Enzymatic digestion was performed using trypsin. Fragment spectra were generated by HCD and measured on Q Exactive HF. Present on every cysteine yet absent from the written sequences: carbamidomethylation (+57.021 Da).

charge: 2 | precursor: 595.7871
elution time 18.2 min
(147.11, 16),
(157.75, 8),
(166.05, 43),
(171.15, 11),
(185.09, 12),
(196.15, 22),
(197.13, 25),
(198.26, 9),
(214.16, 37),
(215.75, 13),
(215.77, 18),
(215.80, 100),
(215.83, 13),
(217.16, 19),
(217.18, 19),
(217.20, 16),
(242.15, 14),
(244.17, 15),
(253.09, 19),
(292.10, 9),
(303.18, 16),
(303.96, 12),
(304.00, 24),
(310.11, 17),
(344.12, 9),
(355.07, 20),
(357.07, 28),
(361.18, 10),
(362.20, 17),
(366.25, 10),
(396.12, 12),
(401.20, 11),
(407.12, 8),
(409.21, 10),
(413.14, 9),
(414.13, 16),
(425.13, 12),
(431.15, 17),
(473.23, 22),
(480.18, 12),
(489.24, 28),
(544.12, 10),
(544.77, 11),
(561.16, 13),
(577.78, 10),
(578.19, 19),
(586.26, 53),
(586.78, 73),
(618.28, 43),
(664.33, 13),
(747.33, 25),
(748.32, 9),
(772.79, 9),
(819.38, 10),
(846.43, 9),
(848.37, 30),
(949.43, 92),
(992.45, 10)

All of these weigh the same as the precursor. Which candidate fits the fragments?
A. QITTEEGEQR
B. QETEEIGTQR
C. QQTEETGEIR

A.

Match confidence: near certain, 99%
Fragment annotation: 214.16 a2 | 242.15 b2 | 303.18 y2 | 489.24 y4 | 586.78 precursor-18^2 | 618.28 y5 | 747.33 y6 | 848.37 y7 | 949.43 y8